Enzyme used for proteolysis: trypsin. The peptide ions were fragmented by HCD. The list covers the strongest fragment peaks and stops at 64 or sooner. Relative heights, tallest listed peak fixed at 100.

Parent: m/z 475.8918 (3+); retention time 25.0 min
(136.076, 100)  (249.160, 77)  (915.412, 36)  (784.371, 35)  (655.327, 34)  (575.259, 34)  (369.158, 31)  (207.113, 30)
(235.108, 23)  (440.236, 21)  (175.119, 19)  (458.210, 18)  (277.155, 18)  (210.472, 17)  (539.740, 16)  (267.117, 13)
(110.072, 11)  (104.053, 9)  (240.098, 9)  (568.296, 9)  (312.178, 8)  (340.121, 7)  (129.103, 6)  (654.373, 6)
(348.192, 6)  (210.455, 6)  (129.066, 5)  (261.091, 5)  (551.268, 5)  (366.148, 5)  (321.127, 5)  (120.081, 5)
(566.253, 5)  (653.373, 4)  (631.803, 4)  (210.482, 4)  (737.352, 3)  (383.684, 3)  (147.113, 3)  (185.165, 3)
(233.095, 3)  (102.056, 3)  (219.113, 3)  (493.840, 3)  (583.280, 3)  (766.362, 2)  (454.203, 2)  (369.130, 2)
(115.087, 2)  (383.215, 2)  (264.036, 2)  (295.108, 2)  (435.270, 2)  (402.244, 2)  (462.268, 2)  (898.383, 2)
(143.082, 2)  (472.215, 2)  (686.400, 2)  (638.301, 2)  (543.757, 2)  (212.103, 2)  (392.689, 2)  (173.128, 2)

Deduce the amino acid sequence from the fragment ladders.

Charge 3+ and m/z 475.8918 put the neutral mass of the precursor at 1424.654 Da.

y fragments, read from the C-terminus, starting with one water and one proton (19.018):
y1 175.119: +156.101 = R
y2 312.178: +137.059 = H
y3 383.215: +71.037 = A
y4 440.236: +57.021 = G
y5 568.296: +128.060 = Q
y6 655.327: +87.031 = S
y7 784.371: +129.044 = E
y8 915.412: +131.041 = M
MH+ - last y ion: 510.25 = unidentified residues

For the b series, read from the N-terminus and start from a proton (1.007):
b2 277.155: +276.148 = maybe L/I + Y; order not shown
b3 348.192: +71.037 = A

Across the two ladders, b 348.192 to the complement of y 915.412: 163.06 = Y

Putting the steps together: <gap 276.148>AYMESQGAHR. This is not a full sequence.

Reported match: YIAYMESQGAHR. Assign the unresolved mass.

276.148 = YI (calculated 276.147)
Calculated mass 1424.651 Da; observed 1424.654 Da.

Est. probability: 99%
Identified fragments: 175.119 (y1), 312.178 (y2), 383.215 (y3), 440.236 (y4), 568.296 (y5), 655.327 (y6), 784.371 (y7), 392.689 (y7 2+), 915.412 (y8), 458.210 (y8 2+), 539.740 (y9 2+), 575.259 (y10 2+), 631.803 (y11 2+), 277.155 (b2), 348.192 (b3), 551.268 (y5-NH3), 638.301 (y6-NH3), 766.362 (y7-H2O), 383.684 (y7-H2O 2+), 898.383 (y8-NH3), 566.253 (y10-H2O 2+), 249.160 (a2), 129.066 (internal GA), 207.113 (internal AY-CO), 233.095 (internal ME-CO), 235.108 (internal AY), 261.091 (internal ME), 366.148 (internal AYM), 102.056 (imm(E)), 104.053 (imm(M)), 110.072 (imm(H)), 136.076 (imm(Y))